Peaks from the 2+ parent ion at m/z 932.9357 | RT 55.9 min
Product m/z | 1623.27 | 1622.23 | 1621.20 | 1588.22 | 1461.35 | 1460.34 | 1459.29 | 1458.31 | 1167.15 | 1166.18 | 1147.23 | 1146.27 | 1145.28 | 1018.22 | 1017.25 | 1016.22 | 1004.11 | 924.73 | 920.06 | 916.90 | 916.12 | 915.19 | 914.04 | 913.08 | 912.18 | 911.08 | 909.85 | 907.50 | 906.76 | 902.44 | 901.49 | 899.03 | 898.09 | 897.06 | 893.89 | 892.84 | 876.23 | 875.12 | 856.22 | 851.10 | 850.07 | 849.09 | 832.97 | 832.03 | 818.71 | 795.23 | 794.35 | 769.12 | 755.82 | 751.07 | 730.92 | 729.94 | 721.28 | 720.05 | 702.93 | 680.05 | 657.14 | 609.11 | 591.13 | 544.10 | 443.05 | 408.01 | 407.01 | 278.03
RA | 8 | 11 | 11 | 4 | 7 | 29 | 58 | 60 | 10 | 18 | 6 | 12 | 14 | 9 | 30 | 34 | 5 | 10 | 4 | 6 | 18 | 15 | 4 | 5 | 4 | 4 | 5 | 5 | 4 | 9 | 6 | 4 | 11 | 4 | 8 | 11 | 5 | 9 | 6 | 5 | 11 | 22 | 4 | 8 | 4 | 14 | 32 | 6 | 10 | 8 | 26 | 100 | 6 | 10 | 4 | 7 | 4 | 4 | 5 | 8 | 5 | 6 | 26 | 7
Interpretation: NYEPSEEPFDINSVPK, probability 99%
Molecular formula: C83H121N19O30
Calculated monoisotopic mass: 1863.8527 Da
Mass error: +2.2 ppm
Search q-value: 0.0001
Stretches of unproven order: N1-Y2, P4-S5, P8-D10, N12-K16
Marked peaks:
b2: 278.03
b3: 407.01
b3 isotope: 408.01
y5: 544.10
b5: 591.13
y6: 657.14
b6-NH3: 702.93
b6: 720.05
y13^2: 729.94
y14^2: 794.35
b7-NH3: 832.03
b7-NH3 isotope: 832.97
b7: 849.09
b7 isotope: 850.07
precursor-NH3^2: 924.73
y9: 1016.22
y10: 1145.28
y10 isotope: 1146.27
y13: 1458.31
y13 isotope: 1459.29

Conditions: Proteins were subjected to digestion with trypsin. Precursor fragmentation: CID. The fragment scans are low resolution (about ±0.5 m/z).